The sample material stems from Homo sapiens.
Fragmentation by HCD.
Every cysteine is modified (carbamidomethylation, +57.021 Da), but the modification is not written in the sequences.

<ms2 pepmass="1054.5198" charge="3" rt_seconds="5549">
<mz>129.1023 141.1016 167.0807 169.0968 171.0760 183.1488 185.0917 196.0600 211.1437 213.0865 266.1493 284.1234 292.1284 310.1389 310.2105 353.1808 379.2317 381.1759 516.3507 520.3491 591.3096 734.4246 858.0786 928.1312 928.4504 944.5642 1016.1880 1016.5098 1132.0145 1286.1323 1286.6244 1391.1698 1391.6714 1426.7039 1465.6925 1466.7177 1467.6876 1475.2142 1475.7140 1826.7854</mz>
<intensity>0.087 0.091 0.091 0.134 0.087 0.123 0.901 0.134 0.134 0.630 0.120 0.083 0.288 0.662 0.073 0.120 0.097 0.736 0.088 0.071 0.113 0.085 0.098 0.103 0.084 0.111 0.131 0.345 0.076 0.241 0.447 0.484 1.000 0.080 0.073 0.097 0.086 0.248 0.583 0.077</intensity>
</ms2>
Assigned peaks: 129.1023 y1-H2O, 141.1016 int(PA-CO), 169.0968 int(PA), 183.1488 int(PL-CO), 185.0917 a2, 211.1437 int(PL), 213.0865 b2, 266.1493 int(PPA), 292.1284 b3-H2O, 310.1389 b3, 310.2105 int(PLV), 353.1808 a4, 379.2317 int(PAPL), 381.1759 b4, 516.3507 y5, 520.3491 int(PLPLV), 591.3096 b6, 734.4246 y7, 944.5642 y9, 1286.1323 y23++, 1286.6244 y23++ 13C, 1391.1698 y25++, 1391.6714 y25++ 13C, 1426.7039 y26++, 1465.6925 y13, 1466.7177 y27-NH3++, 1475.2142 y27++, 1475.7140 y27++ 13C
ID: DPPAPLPLVIWHGMGDSCCNPLSMGAIKK
Estimated probability: 0.90
Elemental formula: C139H221N37O39S4; Monoisotopic mass: 3160.5330 Da; Error: +1.4 ppm; Cleavages seen: 8 of 28; From protein: Palmitoyl-protein thioesterase 1 (PPT1, P50897); Residues: 28-56; Residues the ladder does not order: D1-P2, P5-L6, P7-D16, S17-N20, P21-L22, S23-M24, G25-K29